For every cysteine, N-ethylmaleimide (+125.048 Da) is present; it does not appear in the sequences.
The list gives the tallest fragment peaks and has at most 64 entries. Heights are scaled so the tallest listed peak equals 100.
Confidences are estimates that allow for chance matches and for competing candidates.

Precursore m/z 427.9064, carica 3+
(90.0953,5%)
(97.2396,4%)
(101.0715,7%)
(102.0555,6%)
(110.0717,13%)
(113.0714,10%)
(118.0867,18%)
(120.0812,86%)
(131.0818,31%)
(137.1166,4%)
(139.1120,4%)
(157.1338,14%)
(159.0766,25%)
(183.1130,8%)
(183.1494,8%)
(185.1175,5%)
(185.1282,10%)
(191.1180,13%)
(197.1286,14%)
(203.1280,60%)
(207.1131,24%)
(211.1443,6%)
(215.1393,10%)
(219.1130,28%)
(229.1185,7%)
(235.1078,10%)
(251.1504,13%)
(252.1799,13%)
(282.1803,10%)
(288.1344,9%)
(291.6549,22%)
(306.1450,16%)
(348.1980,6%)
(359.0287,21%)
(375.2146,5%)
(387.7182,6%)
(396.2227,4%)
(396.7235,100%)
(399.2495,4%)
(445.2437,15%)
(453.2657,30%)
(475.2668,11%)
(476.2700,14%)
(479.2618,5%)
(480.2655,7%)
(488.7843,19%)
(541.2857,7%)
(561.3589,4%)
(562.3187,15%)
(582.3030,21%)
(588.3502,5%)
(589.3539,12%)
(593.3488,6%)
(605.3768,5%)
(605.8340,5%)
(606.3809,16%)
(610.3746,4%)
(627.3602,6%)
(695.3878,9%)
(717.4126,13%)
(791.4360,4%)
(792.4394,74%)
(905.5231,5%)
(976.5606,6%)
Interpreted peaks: y1 (185.1282) | y2 (282.1803) | y3 (445.2437) | y4 (582.3030) | y4++ (291.6549) | y5 (695.3878) | y5++ (348.1980) | y6 (792.4394) | y6++ (396.7235) | y7 (905.5231) | y7++ (453.2657) | y8 (976.5606) | y8++ (488.7843) | y9++ (562.3187) | y9+++ (375.2146) | y10++ (605.8340) | b2 (159.0766) | b3 (306.1450) | b3-H2O (288.1344) | a2 (131.0818) | LP-CO internal (183.1494) | FA-CO internal (191.1180) | SF-CO internal (207.1131) | LP internal (211.1443) | FA internal (219.1130) | SF internal (235.1078) | LH internal (251.1504) | immonium H (110.0717) | immonium F (120.0812)
Interpretation: ASFALPLHYPR[Label:13C(6)15N(4)] (high, 99%)
Modifications: a heavy SILAC label on R11 | Mass error: +5.3 ppm | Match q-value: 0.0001 | Source protein: Protein misato (mst, O01939) | Observed mass: 1280.697 Da | Order not fixed by the main ion series: none

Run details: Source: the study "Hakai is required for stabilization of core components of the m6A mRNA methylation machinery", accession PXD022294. Species: Drosophila melanogaster. Sample details: strain: S2R+; material: cells; silac mix: Hakai knockdown (heavy) vs lacZ control knockdown (light), forward. The protease used was trypsin. The measurements used Q Exactive Plus as the mass spectrometer and HCD for fragmentation.